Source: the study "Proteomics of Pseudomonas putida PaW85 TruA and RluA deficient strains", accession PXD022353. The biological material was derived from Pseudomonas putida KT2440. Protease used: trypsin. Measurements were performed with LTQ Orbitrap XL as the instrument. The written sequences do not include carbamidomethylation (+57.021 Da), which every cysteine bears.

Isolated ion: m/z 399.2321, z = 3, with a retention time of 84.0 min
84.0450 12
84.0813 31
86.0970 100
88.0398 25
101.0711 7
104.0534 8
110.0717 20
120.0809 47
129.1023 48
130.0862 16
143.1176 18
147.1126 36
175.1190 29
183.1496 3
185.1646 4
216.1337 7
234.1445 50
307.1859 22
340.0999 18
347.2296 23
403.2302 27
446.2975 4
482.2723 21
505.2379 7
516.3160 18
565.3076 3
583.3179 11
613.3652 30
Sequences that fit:
1. ERPVTPLLDR: near certain
Molecular formula: C52H90N16O16 | Calculated monoisotopic mass: 1194.6721 Da | Error: +2.0 ppm | Explained intensity: 46% | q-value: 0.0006
Labelled peaks: 84.0450 = immonium E-H2O; 86.0970 = immonium L/I; 88.0398 = immonium D; 175.1190 = y1; 307.1859 = y5²⁺; 403.2302 = y3; 482.2723 = b4; 516.3160 = y4; 565.3076 = b5-H2O; 583.3179 = b5; 613.3652 = y5